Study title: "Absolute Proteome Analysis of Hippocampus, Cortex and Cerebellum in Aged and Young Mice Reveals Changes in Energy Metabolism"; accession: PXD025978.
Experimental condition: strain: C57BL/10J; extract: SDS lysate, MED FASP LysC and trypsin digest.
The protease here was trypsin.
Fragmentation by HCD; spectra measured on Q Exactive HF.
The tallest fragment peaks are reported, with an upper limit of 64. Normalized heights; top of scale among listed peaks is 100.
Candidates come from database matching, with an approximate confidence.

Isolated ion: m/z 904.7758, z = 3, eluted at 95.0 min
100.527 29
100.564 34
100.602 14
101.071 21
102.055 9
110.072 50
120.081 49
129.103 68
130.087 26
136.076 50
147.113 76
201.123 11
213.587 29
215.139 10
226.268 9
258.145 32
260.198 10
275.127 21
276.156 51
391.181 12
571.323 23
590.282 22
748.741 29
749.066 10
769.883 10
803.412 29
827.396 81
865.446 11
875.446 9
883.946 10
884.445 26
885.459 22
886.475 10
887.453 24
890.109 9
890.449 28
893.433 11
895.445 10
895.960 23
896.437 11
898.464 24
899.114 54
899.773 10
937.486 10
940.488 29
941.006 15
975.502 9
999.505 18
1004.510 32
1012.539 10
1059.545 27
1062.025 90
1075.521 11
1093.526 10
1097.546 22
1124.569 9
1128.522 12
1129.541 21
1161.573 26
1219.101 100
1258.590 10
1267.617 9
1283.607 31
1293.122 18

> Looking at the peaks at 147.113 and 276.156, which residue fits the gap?
A residue mass of 129.043, that of glutamate (E), matches the observed gap of 129.043.

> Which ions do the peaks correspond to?
ion	m/z
y1	147.113
y2	276.156
y3	391.181
y5	590.282
y9	1059.545
y16++	937.486
b13++	769.883
b14++	827.396
b15++	883.946
b16++	940.488
b17++	1004.510
b18++	1062.025
b19++	1097.546
b20++	1161.573
b21++	1219.101
b22++	1283.607
y1-H2O	129.103
y1-NH3	130.087
y2-H2O	258.145
parent-NH3+++	899.114
int. TV	201.123
int. TI	215.139
imm Q	101.071
imm E	102.055
imm Y	136.076

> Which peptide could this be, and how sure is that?
YSCDRTITVTRLEDLLQDAQDEK 0.99

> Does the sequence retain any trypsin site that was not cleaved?
2 missed, following R5 and R11.

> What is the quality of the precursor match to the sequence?
With a calculated m/z of 904.7764, the error comes to -0.6 ppm.